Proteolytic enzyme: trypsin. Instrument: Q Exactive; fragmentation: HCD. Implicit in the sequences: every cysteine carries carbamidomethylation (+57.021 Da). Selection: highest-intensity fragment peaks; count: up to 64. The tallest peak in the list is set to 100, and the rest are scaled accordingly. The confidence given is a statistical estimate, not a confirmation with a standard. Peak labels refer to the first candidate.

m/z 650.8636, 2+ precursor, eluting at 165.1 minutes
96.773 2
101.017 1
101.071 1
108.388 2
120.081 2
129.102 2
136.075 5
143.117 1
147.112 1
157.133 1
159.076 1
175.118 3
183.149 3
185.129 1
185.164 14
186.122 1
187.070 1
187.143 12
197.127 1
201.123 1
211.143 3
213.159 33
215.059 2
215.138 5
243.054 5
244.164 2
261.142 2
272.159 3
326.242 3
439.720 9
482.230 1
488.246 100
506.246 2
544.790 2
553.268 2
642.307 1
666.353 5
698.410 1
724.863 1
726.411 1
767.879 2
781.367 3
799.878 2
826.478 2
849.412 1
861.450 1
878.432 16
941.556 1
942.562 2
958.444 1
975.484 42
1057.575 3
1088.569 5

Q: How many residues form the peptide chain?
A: Peptide length = 12 residues.

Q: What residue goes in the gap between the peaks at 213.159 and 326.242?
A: Between the peaks lies a gap of 113.083, matching leucine or isoleucine (L/I), for which the residue mass is 113.084.

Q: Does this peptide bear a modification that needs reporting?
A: Negative.

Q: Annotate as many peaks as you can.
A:
175.118 → y1
482.230 → y4
553.268 → y5
666.353 → y6
878.432 → y8
439.720 → y8^2
975.484 → y9
488.246 → y9^2
1088.569 → y10
544.790 → y10^2
213.159 → b2
326.242 → b3
185.164 → a2
157.133 → internal-LA-CO
183.149 → internal-IP-CO
185.129 → internal-LA
211.143 → internal-IP
136.075 → immonium Y

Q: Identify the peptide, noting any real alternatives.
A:
1) LVIPPDLAYGSR: 0.99